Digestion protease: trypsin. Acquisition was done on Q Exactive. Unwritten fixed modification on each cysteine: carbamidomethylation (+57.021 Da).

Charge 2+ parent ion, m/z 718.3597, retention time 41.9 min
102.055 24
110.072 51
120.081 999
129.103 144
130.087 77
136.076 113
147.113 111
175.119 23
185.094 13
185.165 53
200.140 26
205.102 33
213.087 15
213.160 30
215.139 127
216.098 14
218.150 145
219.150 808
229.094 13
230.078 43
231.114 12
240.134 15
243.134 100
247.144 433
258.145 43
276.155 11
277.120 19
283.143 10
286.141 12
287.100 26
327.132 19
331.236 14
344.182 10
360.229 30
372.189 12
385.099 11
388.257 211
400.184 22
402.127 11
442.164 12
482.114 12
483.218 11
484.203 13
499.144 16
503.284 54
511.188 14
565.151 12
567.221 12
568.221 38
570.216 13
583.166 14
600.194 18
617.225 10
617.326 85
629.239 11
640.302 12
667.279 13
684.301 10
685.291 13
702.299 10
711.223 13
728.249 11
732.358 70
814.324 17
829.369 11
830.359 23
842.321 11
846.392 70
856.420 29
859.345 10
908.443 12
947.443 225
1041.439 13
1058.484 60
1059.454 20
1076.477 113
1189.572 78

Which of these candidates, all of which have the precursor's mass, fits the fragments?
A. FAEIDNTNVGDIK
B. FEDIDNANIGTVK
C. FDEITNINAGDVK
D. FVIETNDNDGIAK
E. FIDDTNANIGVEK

D (FVIETNDNDGIAK).

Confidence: near certain, 99%
Annotated peaks: 102.06 [imm. E], 120.08 [imm. F], 129.10 [y1-H2O], 130.09 [y1-NH3], 147.11 [y1], 185.17 [internal-VI-CO], 200.14 [y2-H2O], 213.16 [internal-VI], 215.14 [internal-IE-CO], 216.10 [internal-TN], 218.15 [y2], 219.15 [a2], 230.08 [internal-ND], 243.13 [internal-IE], 247.14 [b2], 286.14 [internal-DGI], 287.10 [internal-NDG], 331.24 [y3], 344.18 [internal-IET], 360.23 [b3], 388.26 [y4], 400.18 [internal-NDGI], 402.13 [internal-DNDG], 503.28 [y5], 617.33 [y6], 732.36 [y7], 829.37 [y8-NH3], 846.39 [y8], 947.44 [y9], 1058.48 [y10-H2O], 1059.45 [y10-NH3], 1076.48 [y10], 1189.57 [y11]